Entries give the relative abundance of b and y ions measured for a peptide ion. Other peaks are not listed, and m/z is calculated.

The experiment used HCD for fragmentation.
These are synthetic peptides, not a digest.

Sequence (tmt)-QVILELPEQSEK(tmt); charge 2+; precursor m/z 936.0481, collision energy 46
358.229	100 b1
376.276	15 y1
457.297	62 b2
505.318	5 y2
570.381	37 b3
592.350	6 y3
683.465	16 b4
720.409	3 y4
812.508	10 b5
849.452	1 y5
925.592	1 b6
946.504	5 y6

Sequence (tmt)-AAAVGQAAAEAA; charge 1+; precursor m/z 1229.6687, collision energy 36
301.207	32 b1
372.244	52 b2
443.282	100 b3
542.350	42 b4
599.371	27 b5
727.430	46 b6
798.467	38 b7
869.504	28 b8
940.541	14 b9
1069.584	9 b10

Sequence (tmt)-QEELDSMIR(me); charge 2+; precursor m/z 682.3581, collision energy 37
189.135	96 y1
302.219	7 y2
358.229	32 b1
433.259	3 y3
487.271	22 b2
520.291	100 y4
616.314	35 b3
635.318	7 y5
729.398	11 b4
748.402	13 y6
844.425	68 b5
877.445	13 y7
931.457	49 b6
1006.487	15 y8
1062.497	29 b7
1175.582	9 b8

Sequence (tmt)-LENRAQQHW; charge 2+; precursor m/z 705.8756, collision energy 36
342.156	63 y2
343.254	31 b1
471.272	16 b6^2
472.297	38 b2
535.301	55 b7^2
586.340	16 b3
603.831	100 b8^2
669.310	13 y5
742.441	17 b4
813.478	11 b5
825.411	8 y6
939.454	50 y7
941.537	32 b6
1068.497	50 y8
1069.595	72 b7

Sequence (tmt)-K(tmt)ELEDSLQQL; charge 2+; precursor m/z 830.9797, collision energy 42
132.102	6 y1
260.160	2 y2
537.316	100 b5^2
580.832	39 b6^2
587.428	10 b1
637.374	7 b7^2
701.403	5 b8^2
716.471	10 b2
829.555	3 b3
958.597	5 b4
1073.624	19 b5
1160.656	8 b6
1273.740	2 b7

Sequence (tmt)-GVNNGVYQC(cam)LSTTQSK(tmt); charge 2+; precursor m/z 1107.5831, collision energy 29
287.192	17 b1
376.276	46 y1
386.260	34 b2
463.308	56 y2
500.303	30 b3
591.366	40 y3
614.346	38 b4
671.367	37 b5
692.414	42 y4
770.436	100 b6
793.462	33 y5
880.494	67 y6
933.499	40 b7
993.578	28 y7
1061.558	45 b8
1153.608	56 y8
1221.588	25 b9
1281.667	43 y9
1334.672	52 b10
1421.704	21 b11
1444.730	87 y10
1600.820	22 y12
1838.890	19 b15

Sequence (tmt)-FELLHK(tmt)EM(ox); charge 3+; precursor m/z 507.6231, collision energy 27
295.096	1 y2
395.210	8 y4^2
435.258	5 b5^2
506.281	3 b2
508.294	100 y6^2
613.887	5 b6^2
619.365	5 b3
652.354	4 y3
732.449	6 b4
789.413	1 y4